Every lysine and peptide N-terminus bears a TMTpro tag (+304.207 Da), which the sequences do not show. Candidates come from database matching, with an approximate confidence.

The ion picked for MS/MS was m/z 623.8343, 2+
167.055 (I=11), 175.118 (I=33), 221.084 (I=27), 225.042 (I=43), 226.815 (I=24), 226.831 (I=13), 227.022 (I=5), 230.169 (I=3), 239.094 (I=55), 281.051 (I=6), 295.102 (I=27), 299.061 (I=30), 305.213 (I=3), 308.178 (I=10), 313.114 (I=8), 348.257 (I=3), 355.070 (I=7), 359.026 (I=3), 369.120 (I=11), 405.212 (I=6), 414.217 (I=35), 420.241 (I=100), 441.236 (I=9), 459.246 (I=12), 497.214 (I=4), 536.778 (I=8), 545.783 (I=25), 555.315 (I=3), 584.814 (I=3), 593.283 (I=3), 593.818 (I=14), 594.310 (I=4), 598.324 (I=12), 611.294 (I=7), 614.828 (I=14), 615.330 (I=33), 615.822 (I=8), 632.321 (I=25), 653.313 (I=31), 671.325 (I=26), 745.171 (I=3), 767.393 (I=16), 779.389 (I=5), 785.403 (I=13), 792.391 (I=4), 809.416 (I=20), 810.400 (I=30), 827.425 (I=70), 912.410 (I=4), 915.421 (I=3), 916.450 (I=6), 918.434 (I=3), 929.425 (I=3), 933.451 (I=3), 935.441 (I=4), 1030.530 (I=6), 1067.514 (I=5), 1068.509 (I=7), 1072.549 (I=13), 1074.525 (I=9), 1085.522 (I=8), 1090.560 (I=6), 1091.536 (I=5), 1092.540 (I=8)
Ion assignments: y_1 +R 175.118, y_4++ +FHR 308.178, y_6 +PD 827.425, y_6++ 414.217, b_1 +D 420.241, b_3 +PD 632.321, b_4 +F 779.389, b_5 +H 916.450, b_6 +R 1072.549, b_6++ 536.778, y_4-NH3 598.324, y_6-H2O 809.416, y_6-NH3 810.400, y_6-H2O++ 405.212, prec-H2O++ 614.828, int(FHR) 441.236, int(PDFH) 497.214, int(PDFHR) 653.313, cleaved tag 305.213
First choice: DPDFHRR
Assignment confidence: likely

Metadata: Proteins were proteolysed with trypsin. MS/MS acquired on Orbitrap Fusion Lumos.